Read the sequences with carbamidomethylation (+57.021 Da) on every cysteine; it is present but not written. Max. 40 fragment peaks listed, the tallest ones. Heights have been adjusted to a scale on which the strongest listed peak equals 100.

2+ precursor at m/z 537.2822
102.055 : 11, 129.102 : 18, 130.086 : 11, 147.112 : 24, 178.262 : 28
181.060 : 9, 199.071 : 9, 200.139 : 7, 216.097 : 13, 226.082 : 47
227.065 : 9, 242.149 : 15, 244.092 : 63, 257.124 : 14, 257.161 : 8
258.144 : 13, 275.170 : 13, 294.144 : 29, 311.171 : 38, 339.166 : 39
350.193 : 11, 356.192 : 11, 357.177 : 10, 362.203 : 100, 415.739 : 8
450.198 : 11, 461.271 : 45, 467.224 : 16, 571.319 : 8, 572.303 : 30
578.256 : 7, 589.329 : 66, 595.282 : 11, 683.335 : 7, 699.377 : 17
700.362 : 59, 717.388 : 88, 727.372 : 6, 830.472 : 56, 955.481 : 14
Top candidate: ENIQQVSQK
Match confidence: almost certain, 99%
Alternatives: none in contention
Mods: none | Precursor error: -1.3 ppm | Explained intensity: 83% | Cleavages seen: 7 of 8 | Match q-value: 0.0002 | Order taken from the database: E1-N2
Labelled peaks: {"a_1": 102.055, "y_1-H2O": 129.102, "y_1-NH3": 130.086, "y_1": 147.112, "a_2": 216.097, "b_2-H2O": 226.082, "b_2-NH3": 227.065, "IQ internal": 242.149, "b_2": 244.092, "QQ internal": 257.124, "y_2-H2O": 257.161, "y_2-NH3": 258.144, "y_2": 275.170, "b_3-H2O": 339.166, "y_6-H2O^2": 350.193, "NIQ internal": 356.192, "b_3": 357.177, "y_3": 362.203, "y_7^2": 415.739, "y_4": 461.271, "b_4-H2O": 467.224, "y_5-H2O": 571.319, "y_5-NH3": 572.303, "y_5": 589.329, "b_5-H2O": 595.282, "y_6-H2O": 699.377, "y_6-NH3": 700.362, "y_6": 717.388, "y_7": 830.472}

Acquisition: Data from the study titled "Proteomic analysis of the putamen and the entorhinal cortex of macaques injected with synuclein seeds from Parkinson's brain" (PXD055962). Recorded for this sample: organism: Papio (baboon). Protein cleavage by trypsin. Tandem mass spectra were obtained on Orbitrap Fusion Lumos by means of HCD fragmentation.